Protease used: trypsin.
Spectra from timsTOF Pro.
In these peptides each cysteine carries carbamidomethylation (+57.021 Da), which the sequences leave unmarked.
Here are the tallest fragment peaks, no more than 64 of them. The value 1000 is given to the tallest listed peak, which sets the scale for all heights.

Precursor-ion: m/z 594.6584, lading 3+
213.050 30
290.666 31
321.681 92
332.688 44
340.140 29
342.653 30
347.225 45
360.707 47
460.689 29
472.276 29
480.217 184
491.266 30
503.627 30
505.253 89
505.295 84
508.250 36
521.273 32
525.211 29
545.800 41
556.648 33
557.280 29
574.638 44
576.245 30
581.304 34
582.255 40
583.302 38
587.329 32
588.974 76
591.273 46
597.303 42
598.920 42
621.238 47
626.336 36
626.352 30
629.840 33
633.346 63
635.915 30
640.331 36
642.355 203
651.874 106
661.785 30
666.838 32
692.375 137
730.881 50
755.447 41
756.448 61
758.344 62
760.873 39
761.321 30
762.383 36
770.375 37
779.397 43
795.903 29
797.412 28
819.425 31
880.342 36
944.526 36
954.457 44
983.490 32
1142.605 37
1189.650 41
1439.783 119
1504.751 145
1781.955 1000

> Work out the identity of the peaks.
| m/z | ion |
|---|---|
| 213.05 | b2-NH3 |
| 321.68 | y6^2 |
| 347.23 | y3 |
| 480.22 | b4 |
| 505.25 | b9-H2O^2 |
| 505.30 | y5 |
| 545.80 | y10^2 |
| 588.97 | precursor-NH3^3 |
| 642.36 | y6 |
| 651.87 | y12^2 |
| 692.38 | b6 |
| 755.45 | y7 |
| 1189.65 | y11 |
| 1439.78 | y13 |
| 1504.75 | b14-H2O |
| 1781.96 | precursor |

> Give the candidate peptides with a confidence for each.
DNLHIVFTSLHGTSIK
Reliability: high
Also possible: none

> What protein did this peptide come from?
Phosphoglucomutase (BKM63_01935, A0A1J7BZD9), residues 226 to 241; the same sequence is also encoded elsewhere (other genes: 1).

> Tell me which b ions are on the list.
b4 and b6.

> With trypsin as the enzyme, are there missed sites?
No.